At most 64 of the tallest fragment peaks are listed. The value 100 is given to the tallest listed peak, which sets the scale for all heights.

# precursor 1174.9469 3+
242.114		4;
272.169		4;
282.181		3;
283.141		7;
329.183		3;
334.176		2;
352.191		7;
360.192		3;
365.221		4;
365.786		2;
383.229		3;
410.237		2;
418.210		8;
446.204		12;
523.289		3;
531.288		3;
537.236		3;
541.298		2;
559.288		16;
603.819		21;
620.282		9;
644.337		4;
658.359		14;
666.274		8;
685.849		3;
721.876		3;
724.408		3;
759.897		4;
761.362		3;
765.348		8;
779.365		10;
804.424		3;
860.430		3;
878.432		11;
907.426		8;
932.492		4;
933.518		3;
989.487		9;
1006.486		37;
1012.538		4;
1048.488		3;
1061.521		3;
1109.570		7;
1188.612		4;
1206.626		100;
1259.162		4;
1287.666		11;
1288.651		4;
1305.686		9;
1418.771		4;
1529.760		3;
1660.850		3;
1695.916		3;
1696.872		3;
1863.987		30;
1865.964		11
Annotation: [(804.424, "y7"), (1012.538, "y9 +AH"), (1109.570, "y10 +P"), (1206.626, "y11 +P"), (603.819, "y11 2+"), (1305.686, "y12 +V"), (1418.771, "y13 +L"), (1695.916, "y16 +GGY"), (1863.987, "y18 +PA"), (932.492, "y18 2+"), (1259.162, "y25 2+"), (360.192, "b3 +VPY"), (765.348, "b6 +FEE"), (878.432, "b7 +I"), (1006.486, "b8 +Q"), (1287.666, "b11 +PAL"), (329.183, "y3-H2O"), (1188.612, "y11-H2O"), (1288.651, "y12-NH3"), (644.337, "y12-H2O 2+"), (860.430, "b7-H2O"), (1529.760, "b14-NH3"), (282.181, "int PAL"), (283.141, "int PAGG"), (334.176, "int GYL"), (365.221, "int VPPA"), (383.229, "int PALT"), (410.237, "int IQPA"), (446.204, "int PAGGY"), (537.236, "int PYFE"), (541.298, "int PALTAS"), (559.288, "int PAGGYL"), (666.274, "int PYFEE"), (779.365, "int PYFEEI")]
First choice: VPYFEEIQPALTASLPAGGYLVPPAHATWVEAK
Certainty: 0.90
Modifications: none | Precursor error: -1.3 ppm | Explained intensity: 76% | Source protein: Peptidase, M14 family (MXAN_0964, Q1DDP8) | Taxon: Myxococcus xanthus

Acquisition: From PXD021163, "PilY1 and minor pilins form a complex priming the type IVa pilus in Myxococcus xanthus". The sample was taken from Myxococcus xanthus DK 1622. The sample: strain: DK1622 derivative. Digestion was done with trypsin. Acquisition was done on Q Exactive.